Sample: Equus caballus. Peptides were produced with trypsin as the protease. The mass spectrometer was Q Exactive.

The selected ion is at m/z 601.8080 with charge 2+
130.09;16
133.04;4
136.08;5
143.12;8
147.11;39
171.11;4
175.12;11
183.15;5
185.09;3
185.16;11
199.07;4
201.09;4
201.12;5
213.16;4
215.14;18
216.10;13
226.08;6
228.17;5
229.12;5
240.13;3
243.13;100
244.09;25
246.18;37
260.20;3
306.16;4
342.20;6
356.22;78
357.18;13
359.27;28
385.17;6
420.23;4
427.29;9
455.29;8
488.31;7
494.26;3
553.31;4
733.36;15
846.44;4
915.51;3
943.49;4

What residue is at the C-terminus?
K, lysine.

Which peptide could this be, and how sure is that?
NEIIPSEAMAK - almost certain

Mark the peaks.
130.09 = y1-NH3 | 147.11 = y1 | 201.12 = y2-NH3 | 216.10 = a2 | 226.08 = b2-H2O | 244.09 = b2 | 356.22 = internal EII | 357.18 = b3 | 385.17 = internal PSEA | 420.23 = y4 | 733.36 = y7 | 846.44 = y8

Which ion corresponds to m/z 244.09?
The peak at m/z 244.09 is the ion b2, which here means the first 2 residues (NE), charge 1+.

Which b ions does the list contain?
b2 and b3.

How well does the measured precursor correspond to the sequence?
The mass error is +0.1 ppm, as the calculated m/z is 601.8079.

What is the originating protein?
Out at first protein homolog (OAF, F6TA04), residues 210 to 220 (shared; other genes: 1).